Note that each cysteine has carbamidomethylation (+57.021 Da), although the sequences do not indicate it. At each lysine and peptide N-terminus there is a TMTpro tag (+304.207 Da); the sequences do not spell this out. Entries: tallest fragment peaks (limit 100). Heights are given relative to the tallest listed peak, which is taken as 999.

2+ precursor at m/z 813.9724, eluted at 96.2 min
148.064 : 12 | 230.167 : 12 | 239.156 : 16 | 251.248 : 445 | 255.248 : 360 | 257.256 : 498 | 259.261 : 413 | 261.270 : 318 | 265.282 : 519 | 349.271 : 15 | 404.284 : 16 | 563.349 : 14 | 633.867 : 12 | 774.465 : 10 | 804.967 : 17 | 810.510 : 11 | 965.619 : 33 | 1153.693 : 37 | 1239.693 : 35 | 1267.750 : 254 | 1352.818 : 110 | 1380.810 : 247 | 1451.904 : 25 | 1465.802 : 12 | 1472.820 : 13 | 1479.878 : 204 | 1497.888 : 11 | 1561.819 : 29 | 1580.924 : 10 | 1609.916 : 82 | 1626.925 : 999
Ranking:
#1 VKEGMNIVE 99%
Mods: only the fixed ones; Molecular formula: C59[13C]14H125N13[15N]4O21S; Theoretical neutral mass: 1625.9308 Da; Share of listed intensity explained: 19%; Bond coverage: 6 of 8; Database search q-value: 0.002; Observed mass: 1625.930 Da; Residues the ladder does not order: K2-E3, G4-M5
Ions assigned:
1267.750 → b6
1380.810 → b7
1479.878 → b8
1352.818 → a7
1153.693 → b5
965.619 → b3
804.967 → precursor-H2O++
404.284 → b1

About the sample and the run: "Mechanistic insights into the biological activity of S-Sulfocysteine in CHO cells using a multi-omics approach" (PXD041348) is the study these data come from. Sample from Cricetulus griseus. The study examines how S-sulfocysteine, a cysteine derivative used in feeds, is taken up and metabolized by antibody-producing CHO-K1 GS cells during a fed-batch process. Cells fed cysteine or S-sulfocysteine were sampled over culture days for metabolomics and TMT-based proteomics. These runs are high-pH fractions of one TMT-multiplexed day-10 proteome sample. The sample: run type: fraction series; strain: CHO-K1 GS; material: cells; extract: tryptic peptides, high pH reversed-phase fraction; fraction: fraction 3. The protein sample was treated with trypsin for digestion. Measured on timsTOF Pro.